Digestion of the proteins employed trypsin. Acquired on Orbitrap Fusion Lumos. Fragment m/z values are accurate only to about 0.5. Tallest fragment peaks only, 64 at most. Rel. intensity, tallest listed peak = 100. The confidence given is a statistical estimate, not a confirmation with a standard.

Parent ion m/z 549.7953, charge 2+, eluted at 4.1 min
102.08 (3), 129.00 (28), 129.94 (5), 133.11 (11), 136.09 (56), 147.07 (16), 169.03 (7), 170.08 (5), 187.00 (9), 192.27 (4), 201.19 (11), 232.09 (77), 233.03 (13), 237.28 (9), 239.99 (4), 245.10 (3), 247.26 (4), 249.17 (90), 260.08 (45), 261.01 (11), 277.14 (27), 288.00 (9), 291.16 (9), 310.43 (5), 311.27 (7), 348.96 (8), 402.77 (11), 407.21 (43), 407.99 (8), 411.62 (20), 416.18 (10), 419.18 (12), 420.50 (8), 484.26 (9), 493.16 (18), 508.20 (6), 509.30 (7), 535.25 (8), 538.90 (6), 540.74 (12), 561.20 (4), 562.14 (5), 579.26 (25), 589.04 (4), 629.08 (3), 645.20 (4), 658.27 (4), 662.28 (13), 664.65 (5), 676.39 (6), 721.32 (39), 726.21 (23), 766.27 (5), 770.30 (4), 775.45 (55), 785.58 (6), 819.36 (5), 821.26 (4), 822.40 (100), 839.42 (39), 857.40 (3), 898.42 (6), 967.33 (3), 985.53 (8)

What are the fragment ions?
ion	m/z
y1	147.07
y3	407.21
y4	535.25
y6	721.32
y7	822.40
y7++	411.62
y8	985.53
y8++	493.16
b2	277.14
y1-H2O	129.00
y7-H2O++	402.77
y8-H2O++	484.26
a2	249.17
p-H2O++	540.74
immonium Y	136.09

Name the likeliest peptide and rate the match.
IYTGEKPYK (confidence 0.99)

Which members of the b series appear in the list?
b2.